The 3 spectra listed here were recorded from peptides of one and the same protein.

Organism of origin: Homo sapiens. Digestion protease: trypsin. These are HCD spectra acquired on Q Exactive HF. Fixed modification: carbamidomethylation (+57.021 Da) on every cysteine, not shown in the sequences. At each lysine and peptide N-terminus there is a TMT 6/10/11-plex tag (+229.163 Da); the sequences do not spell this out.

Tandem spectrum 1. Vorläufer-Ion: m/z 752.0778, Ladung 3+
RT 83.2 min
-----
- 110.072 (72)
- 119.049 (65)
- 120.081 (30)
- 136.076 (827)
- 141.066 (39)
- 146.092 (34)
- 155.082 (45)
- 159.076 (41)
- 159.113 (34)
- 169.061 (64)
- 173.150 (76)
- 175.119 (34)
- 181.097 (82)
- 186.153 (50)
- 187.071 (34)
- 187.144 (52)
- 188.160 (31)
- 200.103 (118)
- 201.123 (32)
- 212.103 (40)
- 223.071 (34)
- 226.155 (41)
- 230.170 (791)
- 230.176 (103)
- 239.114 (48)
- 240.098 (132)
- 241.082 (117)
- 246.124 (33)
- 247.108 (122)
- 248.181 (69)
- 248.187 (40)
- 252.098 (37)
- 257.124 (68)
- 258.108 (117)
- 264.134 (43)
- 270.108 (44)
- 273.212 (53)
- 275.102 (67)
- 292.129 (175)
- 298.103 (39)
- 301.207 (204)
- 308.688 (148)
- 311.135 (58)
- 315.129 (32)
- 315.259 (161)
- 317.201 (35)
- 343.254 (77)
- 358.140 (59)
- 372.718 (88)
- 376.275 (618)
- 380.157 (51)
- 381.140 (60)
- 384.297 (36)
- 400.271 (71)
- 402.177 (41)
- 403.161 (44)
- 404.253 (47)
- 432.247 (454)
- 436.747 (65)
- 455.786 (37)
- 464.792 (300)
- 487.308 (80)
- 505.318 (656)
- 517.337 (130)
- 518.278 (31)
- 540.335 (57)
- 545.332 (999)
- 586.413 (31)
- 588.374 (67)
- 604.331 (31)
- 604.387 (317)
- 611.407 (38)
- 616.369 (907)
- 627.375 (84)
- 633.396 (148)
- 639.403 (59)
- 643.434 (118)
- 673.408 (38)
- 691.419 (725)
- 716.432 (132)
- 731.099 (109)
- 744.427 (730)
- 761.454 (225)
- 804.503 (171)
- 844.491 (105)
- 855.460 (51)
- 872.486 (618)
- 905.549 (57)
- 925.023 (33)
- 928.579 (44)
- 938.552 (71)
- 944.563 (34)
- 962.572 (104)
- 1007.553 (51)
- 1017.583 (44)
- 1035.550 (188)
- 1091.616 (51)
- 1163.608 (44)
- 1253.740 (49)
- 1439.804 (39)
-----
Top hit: AMLAQQYQEGTLSVEK 0.99
Ions assigned: 136.08 imm Y; 141.07 GT-H2O internal; 159.08 GT internal; 169.06 EG-H2O internal; 187.07 EG internal; 200.10 AQ internal; 201.12 LS internal; 230.17 intact tag; 240.10 QE-H2O internal; 257.12 QQ internal; 258.11 QE internal; 264.13 QY-CO internal; 273.21 a1; 292.13 QY internal; 301.21 b1; 315.13 QEG internal; 376.28 y1; 404.25 a2; 432.25 b2; 487.31 y2-H2O; 505.32 y2; 517.34 a3; 545.33 b3; 588.37 a4; 604.39 y3; 616.37 b4; 673.41 y4-H2O; 691.42 y4; 716.43 a5; 744.43 b5; 804.50 y5; 844.49 a6; 872.49 b6; 905.55 y6; 944.56 y7-H2O; 962.57 y7; 1007.55 a7; 1035.55 b7; 1091.62 y8; 1163.61 b8
Probable second peptide in the scan: IM(ox)NVIGEPIDERGPIK/3 at m/z 752.43, with 586.41 y3; 604.33 b3; 643.43 y4; 928.58 y6; 1253.74 y9; 1439.80 y11

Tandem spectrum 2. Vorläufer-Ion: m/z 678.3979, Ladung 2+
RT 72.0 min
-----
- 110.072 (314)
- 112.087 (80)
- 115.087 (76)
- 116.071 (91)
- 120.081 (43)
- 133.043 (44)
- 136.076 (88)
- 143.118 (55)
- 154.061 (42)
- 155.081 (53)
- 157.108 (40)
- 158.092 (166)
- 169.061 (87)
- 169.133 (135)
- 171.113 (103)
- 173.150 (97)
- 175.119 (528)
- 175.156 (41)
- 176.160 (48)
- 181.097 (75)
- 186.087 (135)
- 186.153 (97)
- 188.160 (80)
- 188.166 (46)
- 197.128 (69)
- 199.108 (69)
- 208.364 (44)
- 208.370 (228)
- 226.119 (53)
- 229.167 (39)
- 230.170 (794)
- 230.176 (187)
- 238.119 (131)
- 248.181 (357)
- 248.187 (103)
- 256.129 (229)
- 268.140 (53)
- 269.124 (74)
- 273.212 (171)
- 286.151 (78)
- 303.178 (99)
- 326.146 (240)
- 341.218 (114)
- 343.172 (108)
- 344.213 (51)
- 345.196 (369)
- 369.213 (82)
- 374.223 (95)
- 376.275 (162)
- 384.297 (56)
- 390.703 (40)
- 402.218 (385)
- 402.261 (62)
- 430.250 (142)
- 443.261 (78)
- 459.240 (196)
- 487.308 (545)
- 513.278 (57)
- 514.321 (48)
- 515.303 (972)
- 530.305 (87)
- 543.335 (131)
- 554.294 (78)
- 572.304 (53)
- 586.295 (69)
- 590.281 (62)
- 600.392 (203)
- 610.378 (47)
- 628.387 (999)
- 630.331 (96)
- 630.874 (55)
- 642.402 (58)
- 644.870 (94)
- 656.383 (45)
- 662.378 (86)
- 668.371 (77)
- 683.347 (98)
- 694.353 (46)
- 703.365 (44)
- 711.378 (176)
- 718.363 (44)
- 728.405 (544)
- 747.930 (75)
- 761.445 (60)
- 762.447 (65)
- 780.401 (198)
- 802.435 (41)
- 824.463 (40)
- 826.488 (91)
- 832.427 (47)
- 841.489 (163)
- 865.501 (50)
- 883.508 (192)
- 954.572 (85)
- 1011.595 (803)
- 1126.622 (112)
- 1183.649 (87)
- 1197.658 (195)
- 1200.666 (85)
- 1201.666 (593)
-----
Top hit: DGLLPTGLGQR 0.99
Ions assigned: 112.09 imm R-NH3; 143.12 GL-CO internal; 157.11 y1-H2O; 158.09 y1-NH3; 171.11 GL internal; 175.12 y1; 181.10 PT-H2O internal; 186.09 GQ internal; 199.11 PT internal; 230.17 intact tag; 238.12 PTG-H2O internal; 256.13 PTG internal; 286.15 y2-NH3; 303.18 y2; 343.17 y3-NH3; 345.20 b1; 369.21 LPTG internal; 374.22 a2; 402.22 b2; 487.31 a3; 513.28 y5-NH3; 515.30 b3; 530.31 y5; 554.29 PTGLGQ internal; 600.39 a4; 610.38 b4-H2O; 628.39 b4; 711.38 y7-NH3; 728.41 y7; 824.46 y8-NH3; 826.49 b6; 841.49 y8; 865.50 b7-H2O; 883.51 b7; 954.57 y9; 1011.60 y10

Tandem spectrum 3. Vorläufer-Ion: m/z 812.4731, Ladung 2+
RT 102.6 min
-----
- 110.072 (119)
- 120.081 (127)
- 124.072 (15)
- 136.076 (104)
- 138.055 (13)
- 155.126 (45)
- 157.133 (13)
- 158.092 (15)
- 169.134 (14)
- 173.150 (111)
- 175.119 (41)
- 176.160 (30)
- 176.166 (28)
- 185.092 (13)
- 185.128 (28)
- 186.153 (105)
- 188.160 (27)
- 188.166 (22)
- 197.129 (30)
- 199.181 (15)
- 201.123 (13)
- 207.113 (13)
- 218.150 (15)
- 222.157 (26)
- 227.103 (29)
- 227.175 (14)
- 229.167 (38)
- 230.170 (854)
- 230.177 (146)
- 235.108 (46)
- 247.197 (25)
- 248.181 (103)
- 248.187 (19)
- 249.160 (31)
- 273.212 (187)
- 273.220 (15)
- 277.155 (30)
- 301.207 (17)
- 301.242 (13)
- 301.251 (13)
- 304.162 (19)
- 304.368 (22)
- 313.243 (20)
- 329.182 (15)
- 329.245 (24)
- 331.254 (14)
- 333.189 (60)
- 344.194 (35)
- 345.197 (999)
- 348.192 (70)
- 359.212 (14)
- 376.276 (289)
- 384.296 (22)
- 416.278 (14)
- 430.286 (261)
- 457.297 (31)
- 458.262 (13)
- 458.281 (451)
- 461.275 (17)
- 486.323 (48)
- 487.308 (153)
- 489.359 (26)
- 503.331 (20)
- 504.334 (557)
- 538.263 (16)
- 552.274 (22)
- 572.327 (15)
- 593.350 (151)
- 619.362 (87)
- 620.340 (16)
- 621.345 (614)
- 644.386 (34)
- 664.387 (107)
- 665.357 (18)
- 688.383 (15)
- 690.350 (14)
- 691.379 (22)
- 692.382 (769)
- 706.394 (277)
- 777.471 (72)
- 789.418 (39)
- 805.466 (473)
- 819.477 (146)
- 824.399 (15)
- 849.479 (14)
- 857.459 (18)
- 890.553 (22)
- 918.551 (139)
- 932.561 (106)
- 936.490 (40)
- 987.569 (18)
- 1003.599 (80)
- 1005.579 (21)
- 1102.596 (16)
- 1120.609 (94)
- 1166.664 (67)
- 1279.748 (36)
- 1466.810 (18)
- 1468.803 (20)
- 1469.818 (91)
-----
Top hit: DIYALISDQK 0.99
Ions assigned: 136.08 imm Y; 157.13 AL-CO internal; 185.13 AL internal; 199.18 LI-CO internal; 201.12 IS internal; 207.11 YA-CO internal; 227.18 LI internal; 230.17 intact tag; 235.11 YA internal; 249.16 IY-CO internal; 277.16 IY internal; 345.20 b1; 348.19 IYA internal; 376.28 y1; 430.29 a2; 458.28 b2; 461.28 IYAL internal; 486.32 y2-H2O; 487.31 y2-NH3; 504.33 y2; 593.35 a3; 619.36 y3; 621.35 b3; 664.39 a4; 688.38 y4-H2O; 692.38 b4; 706.39 y4; 777.47 a5; 805.47 b5; 819.48 y5; 890.55 a6; 918.55 b6; 932.56 y6; 987.57 b7-H2O; 1003.60 y7; 1005.58 b7; 1102.60 b8-H2O; 1120.61 b8; 1166.66 y8; 1279.75 y9

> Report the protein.
Epiplakin (EPPK1, P58107).